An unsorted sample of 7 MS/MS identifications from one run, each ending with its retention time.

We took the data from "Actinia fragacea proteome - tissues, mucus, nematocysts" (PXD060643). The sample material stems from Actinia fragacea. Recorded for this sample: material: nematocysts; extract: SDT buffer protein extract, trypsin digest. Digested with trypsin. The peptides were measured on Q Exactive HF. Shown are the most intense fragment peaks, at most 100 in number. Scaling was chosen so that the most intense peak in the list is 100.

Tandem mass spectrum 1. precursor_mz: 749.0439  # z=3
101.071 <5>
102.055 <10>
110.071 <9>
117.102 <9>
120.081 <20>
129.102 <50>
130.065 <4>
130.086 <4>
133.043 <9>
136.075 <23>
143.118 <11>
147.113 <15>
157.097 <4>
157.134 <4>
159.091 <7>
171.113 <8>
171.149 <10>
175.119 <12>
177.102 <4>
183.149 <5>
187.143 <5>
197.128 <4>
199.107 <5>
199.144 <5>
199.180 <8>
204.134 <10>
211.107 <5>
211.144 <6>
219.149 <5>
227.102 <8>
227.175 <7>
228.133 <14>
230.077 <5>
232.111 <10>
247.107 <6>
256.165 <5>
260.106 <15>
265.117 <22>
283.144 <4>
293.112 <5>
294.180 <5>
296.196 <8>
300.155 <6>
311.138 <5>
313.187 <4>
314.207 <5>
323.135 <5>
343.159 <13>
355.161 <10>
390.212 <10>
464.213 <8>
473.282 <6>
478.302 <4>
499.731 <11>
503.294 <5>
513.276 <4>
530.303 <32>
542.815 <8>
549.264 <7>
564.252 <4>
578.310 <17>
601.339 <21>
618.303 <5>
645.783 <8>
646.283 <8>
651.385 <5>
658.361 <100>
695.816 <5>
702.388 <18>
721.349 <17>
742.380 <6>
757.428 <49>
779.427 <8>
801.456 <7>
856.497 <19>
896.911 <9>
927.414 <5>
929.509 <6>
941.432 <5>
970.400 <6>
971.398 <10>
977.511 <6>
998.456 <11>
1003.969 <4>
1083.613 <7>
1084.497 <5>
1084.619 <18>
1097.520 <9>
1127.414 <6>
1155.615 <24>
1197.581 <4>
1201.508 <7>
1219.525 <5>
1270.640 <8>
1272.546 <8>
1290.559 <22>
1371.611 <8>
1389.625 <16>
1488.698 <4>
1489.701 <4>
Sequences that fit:
1. EYPVVDHTYDAVVVGAGGAGLR | 0.99
Matched peaks:
| m/z | ion |
|---|---|
| 658.361 | y8 |
| 757.428 | y9 |
| 530.303 | y6 |
| 136.075 | imm. Y |
| 265.117 | a2 |
| 1290.559 | b11 |
| 601.339 | y7 |
| 856.497 | y10 |
| 1389.625 | b12 |
| 228.133 | int. VGA |
| 175.119 | y1 |
| 102.055 | a1 |
| 110.071 | imm. H |
| 1272.546 | b11-H2O |
| 646.283 | b11^2+ isotope |
| 296.196 | int. PVV |
| 1371.611 | b12-H2O |
| 645.783 | b11^2+ |
| 1201.508 | b10-H2O |
| 473.282 | y5 |
| 293.112 | b2 |
| 256.165 | int. VVG |
| 941.432 | b8 |
| 1219.525 | b10 |
| 1489.701 | b13 isotope |
| 513.276 | y6-NH3 |
| 1488.698 | b13 |
Elution time: 58.6 minutes

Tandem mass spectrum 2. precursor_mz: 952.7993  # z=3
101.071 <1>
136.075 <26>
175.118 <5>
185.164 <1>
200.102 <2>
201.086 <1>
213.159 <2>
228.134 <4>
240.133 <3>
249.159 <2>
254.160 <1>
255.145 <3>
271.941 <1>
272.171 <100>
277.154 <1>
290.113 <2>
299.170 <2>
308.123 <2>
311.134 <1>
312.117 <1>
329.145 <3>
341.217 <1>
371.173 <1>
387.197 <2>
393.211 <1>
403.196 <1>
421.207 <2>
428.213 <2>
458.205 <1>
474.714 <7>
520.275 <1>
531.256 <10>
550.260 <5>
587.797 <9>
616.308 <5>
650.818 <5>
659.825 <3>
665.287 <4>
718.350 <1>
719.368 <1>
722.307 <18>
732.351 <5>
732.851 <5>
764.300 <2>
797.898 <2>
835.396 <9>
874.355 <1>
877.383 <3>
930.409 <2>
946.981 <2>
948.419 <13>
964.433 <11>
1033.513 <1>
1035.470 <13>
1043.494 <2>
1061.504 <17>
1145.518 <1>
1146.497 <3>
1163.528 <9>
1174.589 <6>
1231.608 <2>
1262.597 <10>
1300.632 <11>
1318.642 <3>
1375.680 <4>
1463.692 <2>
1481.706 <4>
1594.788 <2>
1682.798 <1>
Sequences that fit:
1. LPC[Carbamidomethyl]SFGSQALLGSYIVQAELGDYDPR | 0.95
Matched peaks:
| m/z | ion |
|---|---|
| 272.171 | y2 |
| 136.075 | imm. Y |
| 722.307 | y6 |
| 1061.504 | b10 |
| 1035.470 | y9 |
| 948.419 | b9 |
| 1300.632 | b13-H2O |
| 964.433 | y8 |
| 1262.597 | y11 |
| 1163.528 | y10 |
| 835.396 | y7 |
| 1174.589 | b11 |
| 175.118 | y1 |
| 550.260 | y4 |
| 228.134 | int. VQ |
| 1481.706 | b14 |
| 665.287 | y5 |
| 1375.680 | y12 |
| 329.145 | int. QAE |
| 1146.497 | y10-NH3 |
| 877.383 | b8 |
| 255.145 | y2-NH3 |
| 1318.642 | b13 |
| 1594.788 | b15 |
| 387.197 | y3 |
| 1463.692 | b14-H2O |
| 299.170 | int. VQA |
| 421.207 | int. LGSY |
| 200.102 | int. QA |
| 1043.494 | b10-H2O |
| 308.123 | int. GSY |
| 290.113 | int. GSY-H2O |
| 1231.608 | b12 |
| 249.159 | int. YI-CO |
| 213.159 | int. IV |
| 930.409 | b9-H2O |
| 428.213 | int. VQAE |
| 277.154 | int. YI |
| 1145.518 | y10-H2O |
| 185.164 | int. IV-CO |
| 101.071 | imm. Q |
| 1033.513 | a10 |
| 1682.798 | y15 |
| 458.205 | b4 |
| 341.217 | int. IVQ |
| 254.160 | y2-H2O |
| 311.134 | int. QAE-H2O |
| 371.173 | b3 |
| 201.086 | int. AE |
Elution time: 76.2 minutes

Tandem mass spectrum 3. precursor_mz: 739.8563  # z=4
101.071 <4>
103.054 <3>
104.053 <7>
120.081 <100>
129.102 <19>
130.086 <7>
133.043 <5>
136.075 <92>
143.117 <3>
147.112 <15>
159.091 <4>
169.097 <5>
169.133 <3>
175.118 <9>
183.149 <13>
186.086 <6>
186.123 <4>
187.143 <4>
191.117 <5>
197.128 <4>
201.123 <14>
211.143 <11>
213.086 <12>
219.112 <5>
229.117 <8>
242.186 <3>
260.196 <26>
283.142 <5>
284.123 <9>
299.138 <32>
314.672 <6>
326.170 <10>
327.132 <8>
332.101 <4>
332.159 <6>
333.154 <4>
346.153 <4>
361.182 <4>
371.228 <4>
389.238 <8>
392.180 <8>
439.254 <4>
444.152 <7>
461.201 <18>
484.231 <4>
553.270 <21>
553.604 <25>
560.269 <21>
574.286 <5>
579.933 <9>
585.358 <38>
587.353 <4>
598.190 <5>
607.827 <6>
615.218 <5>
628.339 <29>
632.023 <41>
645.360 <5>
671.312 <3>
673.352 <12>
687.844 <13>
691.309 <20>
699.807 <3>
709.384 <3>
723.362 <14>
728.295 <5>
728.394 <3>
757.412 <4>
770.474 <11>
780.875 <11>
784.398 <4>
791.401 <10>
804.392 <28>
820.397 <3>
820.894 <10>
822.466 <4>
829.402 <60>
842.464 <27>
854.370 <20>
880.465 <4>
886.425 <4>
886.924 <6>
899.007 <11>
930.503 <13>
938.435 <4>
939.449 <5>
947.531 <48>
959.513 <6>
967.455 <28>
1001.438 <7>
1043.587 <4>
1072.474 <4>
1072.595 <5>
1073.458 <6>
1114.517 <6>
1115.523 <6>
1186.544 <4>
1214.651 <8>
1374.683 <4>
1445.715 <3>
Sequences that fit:
1. IPAYEVMYFANPDAC[Carbamidomethyl]GNLC[Carbamidomethyl]GKPVEIK | 0.99
Matched peaks:
| m/z | ion |
|---|---|
| 120.081 | imm. F |
| 136.075 | imm. Y |
| 829.402 | y15^2+ |
| 585.358 | y5 |
| 967.455 | b8 |
| 804.392 | b7 |
| 260.196 | y2 |
| 553.604 | y15^3+ isotope |
| 560.269 | int. PAYEV |
| 553.270 | y15^3+ |
| 691.309 | int. PAYEVM |
| 129.102 | y1-H2O |
| 461.201 | int. PAYE |
| 147.112 | y1 |
| 723.362 | y13^2+ |
| 930.503 | y8 |
| 687.844 | y12^2+ |
| 183.149 | a2 |
| 213.086 | int. PD |
| 673.352 | b6 |
| 780.875 | y14^2+ |
| 770.474 | y7 |
| 211.143 | b2 |
| 326.170 | int. PVE |
| 820.894 | y15-NH3^2+ |
| 284.123 | int. PDA |
| 1214.651 | y11 |
| 389.238 | y3 |
| 130.086 | y1-NH3 |
| 444.152 | int. PDAC[Carbamidomethyl] |
| 104.053 | imm. M |
| 1115.523 | b9 isotope |
| 332.159 | int. PAY |
| 1114.517 | b9 |
| 886.924 | y16^2+ isotope |
| 186.086 | int. AN |
| 607.827 | y11^2+ |
| 169.097 | int. PA |
| 219.112 | int. FA |
| 574.286 | b5 |
| 615.218 | int. PDAC[Carbamidomethyl]GN |
| 191.117 | int. FA-CO |
| 645.360 | a6 |
| 133.043 | imm. C(cam) |
| 886.425 | y16^2+ |
| 439.254 | int. PVEI |
| 186.123 | int. GK |
| 333.154 | int. FAN |
| 1374.683 | y12 |
| 371.228 | y3-H2O |
| 197.128 | int. PV |
| 1043.587 | y9 |
| 346.153 | int. C[Carbamidomethyl]GK |
| 332.101 | int. C[Carbamidomethyl]GN |
| 242.186 | y2-H2O |
| 169.133 | int. PV-CO |
| 820.397 | y15-H2O^2+ |
| 1445.715 | y13 |
Probably co-isolated: DLYANTVLSGGSTM[Oxidation]YPGIADR, 3+, precursor 739.69. Ions: y1 175.118, b2 229.117, y3 361.182, b3 392.180, y6 628.339, y7 791.401, y8 938.435
Elution time: 67.5 minutes

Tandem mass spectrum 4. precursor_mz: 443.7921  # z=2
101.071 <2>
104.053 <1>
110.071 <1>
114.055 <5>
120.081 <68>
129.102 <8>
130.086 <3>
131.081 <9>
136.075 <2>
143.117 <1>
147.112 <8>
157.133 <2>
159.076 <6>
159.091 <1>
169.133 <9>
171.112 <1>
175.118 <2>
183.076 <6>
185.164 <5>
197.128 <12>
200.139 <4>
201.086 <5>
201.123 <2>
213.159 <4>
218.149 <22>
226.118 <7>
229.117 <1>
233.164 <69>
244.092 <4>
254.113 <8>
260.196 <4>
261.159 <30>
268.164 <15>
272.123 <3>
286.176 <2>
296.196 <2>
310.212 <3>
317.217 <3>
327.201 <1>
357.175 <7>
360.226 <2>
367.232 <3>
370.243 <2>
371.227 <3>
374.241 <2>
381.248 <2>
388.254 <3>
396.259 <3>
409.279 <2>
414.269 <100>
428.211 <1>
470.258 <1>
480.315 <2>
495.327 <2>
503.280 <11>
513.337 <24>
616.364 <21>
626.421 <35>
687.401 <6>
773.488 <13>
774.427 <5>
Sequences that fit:
1. LFIVPVAK | 0.99
Matched peaks:
| m/z | ion |
|---|---|
| 414.269 | y4 |
| 233.164 | a2 |
| 120.081 | imm. F |
| 626.421 | y6 |
| 261.159 | b2 |
| 513.337 | y5 |
| 218.149 | y2 |
| 268.164 | int. PVA |
| 773.488 | y7 |
| 197.128 | int. VP |
| 169.133 | int. VP-CO |
| 129.102 | y1-H2O |
| 147.112 | y1 |
| 185.164 | int. IV-CO |
| 200.139 | y2-H2O |
| 213.159 | int. IV |
| 310.212 | int. IVP |
| 317.217 | y3 |
| 130.086 | y1-NH3 |
| 396.259 | y4-H2O |
| 367.232 | int. VPVA |
| 201.123 | y2-NH3 |
| 374.241 | b3 |
| 296.196 | int. VPV |
| 409.279 | int. IVPV |
| 360.226 | int. FIV |
| 171.112 | int. VA |
| 143.117 | int. VA-CO |
Elution time: 51.1 minutes

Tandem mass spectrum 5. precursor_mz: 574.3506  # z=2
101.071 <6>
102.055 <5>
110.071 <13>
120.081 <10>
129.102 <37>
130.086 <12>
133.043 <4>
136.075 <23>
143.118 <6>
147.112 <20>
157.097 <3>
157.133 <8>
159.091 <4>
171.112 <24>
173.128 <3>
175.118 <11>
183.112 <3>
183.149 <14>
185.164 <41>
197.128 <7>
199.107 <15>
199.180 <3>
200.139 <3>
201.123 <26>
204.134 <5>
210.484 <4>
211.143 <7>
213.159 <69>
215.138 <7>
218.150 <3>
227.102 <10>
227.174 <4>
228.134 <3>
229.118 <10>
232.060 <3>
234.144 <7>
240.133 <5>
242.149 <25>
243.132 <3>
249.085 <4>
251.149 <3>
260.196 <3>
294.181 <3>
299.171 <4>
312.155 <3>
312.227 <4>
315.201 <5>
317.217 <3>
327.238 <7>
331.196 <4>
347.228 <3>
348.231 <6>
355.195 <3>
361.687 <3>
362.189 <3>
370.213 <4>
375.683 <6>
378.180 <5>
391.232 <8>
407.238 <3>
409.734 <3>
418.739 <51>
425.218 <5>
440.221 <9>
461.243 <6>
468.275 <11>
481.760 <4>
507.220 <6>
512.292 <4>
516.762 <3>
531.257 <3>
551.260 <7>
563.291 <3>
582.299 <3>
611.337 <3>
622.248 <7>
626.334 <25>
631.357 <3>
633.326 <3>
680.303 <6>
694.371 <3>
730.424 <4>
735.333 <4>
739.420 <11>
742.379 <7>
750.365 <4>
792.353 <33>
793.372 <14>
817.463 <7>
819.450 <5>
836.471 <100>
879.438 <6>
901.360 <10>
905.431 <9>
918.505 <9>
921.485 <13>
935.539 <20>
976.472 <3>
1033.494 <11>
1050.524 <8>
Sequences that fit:
1. LVVPINTHVR | 0.99
Matched peaks:
| m/z | ion |
|---|---|
| 836.471 | y7 |
| 213.159 | b2 |
| 418.739 | y7^2+ |
| 185.164 | a2 |
| 626.334 | y5 |
| 935.539 | y8 |
| 110.071 | imm. H |
| 739.420 | y6 |
| 175.118 | y1 |
| 468.275 | y8^2+ |
| 918.505 | y8-NH3 |
| 819.450 | y7-NH3 |
| 312.227 | b3 |
| 512.292 | y4 |
| 370.213 | y6^2+ |
| 563.291 | int. PINTH |
| 409.734 | y7-H2O^2+ |
Elution time: 34.4 minutes

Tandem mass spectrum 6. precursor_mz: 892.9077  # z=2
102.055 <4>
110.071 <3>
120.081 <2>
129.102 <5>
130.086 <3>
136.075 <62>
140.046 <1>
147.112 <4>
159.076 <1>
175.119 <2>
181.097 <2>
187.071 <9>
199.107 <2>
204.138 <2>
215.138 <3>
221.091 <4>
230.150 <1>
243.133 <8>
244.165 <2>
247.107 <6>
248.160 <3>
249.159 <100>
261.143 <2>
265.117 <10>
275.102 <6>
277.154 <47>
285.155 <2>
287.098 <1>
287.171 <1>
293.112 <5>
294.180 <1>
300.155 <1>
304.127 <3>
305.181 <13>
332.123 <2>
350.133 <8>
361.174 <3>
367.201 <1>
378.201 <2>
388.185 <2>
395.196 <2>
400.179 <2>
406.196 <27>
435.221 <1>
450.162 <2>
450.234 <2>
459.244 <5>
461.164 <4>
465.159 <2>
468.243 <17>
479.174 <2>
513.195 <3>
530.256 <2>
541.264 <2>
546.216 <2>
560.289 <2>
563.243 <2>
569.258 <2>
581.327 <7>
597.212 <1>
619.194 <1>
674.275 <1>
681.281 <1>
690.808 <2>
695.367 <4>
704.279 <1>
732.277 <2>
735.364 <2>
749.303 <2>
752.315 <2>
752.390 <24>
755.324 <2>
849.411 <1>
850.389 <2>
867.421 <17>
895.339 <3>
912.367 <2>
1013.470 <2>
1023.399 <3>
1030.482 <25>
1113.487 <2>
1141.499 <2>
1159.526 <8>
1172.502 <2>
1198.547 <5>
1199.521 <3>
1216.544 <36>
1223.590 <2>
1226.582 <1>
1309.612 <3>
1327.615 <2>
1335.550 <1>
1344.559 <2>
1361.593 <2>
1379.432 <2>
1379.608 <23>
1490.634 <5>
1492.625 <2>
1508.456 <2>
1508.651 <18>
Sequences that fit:
1. YIEYGEYDGNLYGTK | 0.99
Matched peaks:
| m/z | ion |
|---|---|
| 249.159 | a2 |
| 136.075 | imm. Y |
| 277.154 | b2 |
| 1216.544 | y11 |
| 406.196 | b3 |
| 1030.482 | y9 |
| 752.390 | y7 |
| 1379.608 | y12 |
| 1508.651 | y13 |
| 468.243 | y4 |
| 867.421 | y8 |
| 305.181 | y3 |
| 265.117 | int. EY-CO |
| 187.071 | int. GE |
| 1159.526 | y10 |
| 243.133 | int. IE |
| 350.133 | int. EYG |
| 581.327 | y5 |
| 275.102 | int. EY-H2O |
| 1490.634 | y13-H2O |
| 293.112 | int. EY |
| 129.102 | y1-H2O |
| 147.112 | y1 |
| 102.055 | imm. E |
| 221.091 | int. YG |
| 695.367 | y6 |
| 513.195 | int. YGEY |
| 215.138 | int. IE-CO |
| 1199.521 | y11-NH3 |
| 248.160 | y2 |
| 130.086 | y1-NH3 |
| 450.234 | y4-H2O |
| 479.174 | int. EYGE |
| 755.324 | b6 |
| 1361.593 | y12-H2O |
| 378.201 | a3 |
| 450.162 | int. YDGN |
| 569.258 | b4 |
| 400.179 | int. DGNL |
| 541.264 | a4 |
| 465.159 | int. GEYD |
| 735.364 | y7-NH3 |
| 850.389 | y8-NH3 |
| 285.155 | int. GNL |
| 332.123 | int. EYG-H2O |
| 388.185 | b3-H2O |
| 287.171 | y3-H2O |
| 435.221 | int. LYGT |
| 159.076 | int. GT |
| 230.150 | y2-H2O |
| 849.411 | y8-H2O |
| 287.098 | int. DGN |
Elution time: 49.7 minutes

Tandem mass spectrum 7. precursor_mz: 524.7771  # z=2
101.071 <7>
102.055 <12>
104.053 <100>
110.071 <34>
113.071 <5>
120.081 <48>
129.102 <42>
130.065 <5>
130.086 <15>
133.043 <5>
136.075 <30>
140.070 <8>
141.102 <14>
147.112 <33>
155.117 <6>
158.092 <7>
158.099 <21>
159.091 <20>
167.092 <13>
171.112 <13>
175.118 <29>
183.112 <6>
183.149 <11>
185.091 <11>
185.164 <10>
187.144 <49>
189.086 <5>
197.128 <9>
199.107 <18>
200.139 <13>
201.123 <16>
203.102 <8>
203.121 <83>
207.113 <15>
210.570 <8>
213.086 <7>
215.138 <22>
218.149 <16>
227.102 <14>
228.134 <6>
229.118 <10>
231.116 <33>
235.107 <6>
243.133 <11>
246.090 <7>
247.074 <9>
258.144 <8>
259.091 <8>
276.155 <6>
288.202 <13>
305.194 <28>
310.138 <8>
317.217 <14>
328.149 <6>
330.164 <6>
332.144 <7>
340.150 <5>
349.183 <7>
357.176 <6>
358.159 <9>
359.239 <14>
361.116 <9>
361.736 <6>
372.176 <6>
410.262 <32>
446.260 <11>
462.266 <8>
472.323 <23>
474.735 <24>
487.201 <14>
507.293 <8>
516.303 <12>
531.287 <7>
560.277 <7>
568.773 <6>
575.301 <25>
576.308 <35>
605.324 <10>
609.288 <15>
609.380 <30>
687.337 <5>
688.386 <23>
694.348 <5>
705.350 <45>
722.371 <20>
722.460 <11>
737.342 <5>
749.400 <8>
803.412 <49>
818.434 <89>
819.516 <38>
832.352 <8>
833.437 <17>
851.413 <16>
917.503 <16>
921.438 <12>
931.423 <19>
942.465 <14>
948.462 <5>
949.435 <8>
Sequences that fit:
1. MVIENLSSR | 0.99
Matched peaks:
| m/z | ion |
|---|---|
| 104.053 | imm. M |
| 818.434 | y7 |
| 203.121 | a2 |
| 705.350 | y6 |
| 576.308 | y5 |
| 231.116 | b2 |
| 175.118 | y1 |
| 917.503 | y8 |
| 102.055 | imm. E |
| 462.266 | y4 |
| 158.092 | y1-NH3 |
| 349.183 | y3 |
| 357.176 | int. IEN |
| 687.337 | y6-H2O |
Probably co-isolated: GGMDIEEVAK, 2+, precursor 524.75. Ions: y1 147.112, y2 218.149, b3 246.090, y3 317.217, b4 361.116, y4 446.260, y5 575.301, y6 688.386, y7 803.412
Elution time: 34.3 minutes